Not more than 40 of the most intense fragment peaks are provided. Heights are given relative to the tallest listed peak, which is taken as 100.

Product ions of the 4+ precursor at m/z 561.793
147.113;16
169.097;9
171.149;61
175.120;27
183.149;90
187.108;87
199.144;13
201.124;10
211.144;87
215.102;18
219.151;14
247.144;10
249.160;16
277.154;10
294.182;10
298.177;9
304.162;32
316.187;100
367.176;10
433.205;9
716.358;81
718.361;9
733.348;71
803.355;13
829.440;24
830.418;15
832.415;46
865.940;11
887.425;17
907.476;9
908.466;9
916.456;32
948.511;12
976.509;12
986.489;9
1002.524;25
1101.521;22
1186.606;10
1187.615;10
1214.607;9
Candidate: VVDVTSERDLQGLVGDKEER 90%
Modified residues: none
Monoisotopic mass: 2243.1394 Da
Intensity explained: 31%
Protein match: Ribosomal protein L11 methyltransferase (MMYC01_208528, A0A175VTC2)
Organism: Madurella mycetomatis
Neutral mass: 2243.143 Da
Residues the ladder does not order: D3-V4, S6-Q11, G12-L13, G15-K17
Peak assignments: 171.149 a2 | 175.120 y1 | 199.144 b2 | 304.162 y2 | 367.176 y6++ | 433.205 y3 | 733.348 y6 | 832.415 y7 | 865.940 y15++ | 916.456 y16++ | 1002.524 y9

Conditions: Biological source: Madurella mycetomatis. Conditions of this sample: strain: MM55; material: mycelia; treatment: iron limitation; time: 7 days; medium: iron-deplete yeast nitrogen base with glucose and glutamine, pH 6.5; extract: SDS lysate, FASP tryptic digest. The protease used was trypsin. For these measurements the instrument was Q Exactive and fragmentation was done by HCD.